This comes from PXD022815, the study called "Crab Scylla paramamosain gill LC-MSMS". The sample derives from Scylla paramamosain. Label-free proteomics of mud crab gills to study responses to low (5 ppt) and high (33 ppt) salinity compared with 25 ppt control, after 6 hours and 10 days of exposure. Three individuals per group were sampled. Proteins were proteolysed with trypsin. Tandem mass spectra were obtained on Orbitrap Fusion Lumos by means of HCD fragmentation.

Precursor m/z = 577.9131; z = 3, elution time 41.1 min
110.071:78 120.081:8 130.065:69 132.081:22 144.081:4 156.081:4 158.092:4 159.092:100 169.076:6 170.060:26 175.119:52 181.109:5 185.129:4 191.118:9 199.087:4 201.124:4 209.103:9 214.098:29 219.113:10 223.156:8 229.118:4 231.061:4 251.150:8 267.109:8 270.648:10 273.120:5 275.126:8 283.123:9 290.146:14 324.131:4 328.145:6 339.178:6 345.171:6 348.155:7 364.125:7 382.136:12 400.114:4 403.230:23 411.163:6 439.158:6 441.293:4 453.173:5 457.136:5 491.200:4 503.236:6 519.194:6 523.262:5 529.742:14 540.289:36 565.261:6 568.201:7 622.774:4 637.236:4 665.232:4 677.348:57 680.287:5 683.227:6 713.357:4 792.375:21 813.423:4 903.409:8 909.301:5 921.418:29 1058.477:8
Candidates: {"WWDDAHEDHHIDR": "99%"}
Elemental formula: C76H98N24O24; Share of listed intensity explained: 69%; Backbone bonds with an ion: 11 of 12; Cleavage: one end was not made by the enzyme; Residues whose order the peaks leave open: none
Ion assignments: 110.07 -> imm(H), 158.09 -> y1-NH3, 159.09 -> imm(W), 175.12 -> y1, 181.11 -> internal AH-CO, 201.12 -> internal ID-CO, 209.10 -> internal AH, 223.16 -> internal HI-CO, 229.12 -> internal ID, 231.06 -> internal DD, 251.15 -> internal HI, 267.11 -> internal HE, 270.65 -> y4++, 273.12 -> y2-NH3, 275.13 -> internal HH, 290.15 -> y2, 324.13 -> internal DAH, 339.18 -> y5++, 345.17 -> a2, 364.13 -> internal HED-H2O, 382.14 -> internal HED, 403.23 -> y3, 439.16 -> internal DDAH, 453.17 -> internal DAHE, 503.24 -> internal DHHI, 519.19 -> b8-H2O++, 523.26 -> y4-NH3, 529.74 -> y8++, 540.29 -> y4, 565.26 -> y9++, 622.77 -> y10++, 677.35 -> y5, 680.29 -> y11++, 792.38 -> y6, 903.41 -> y7-H2O, 921.42 -> y7, 1058.48 -> y8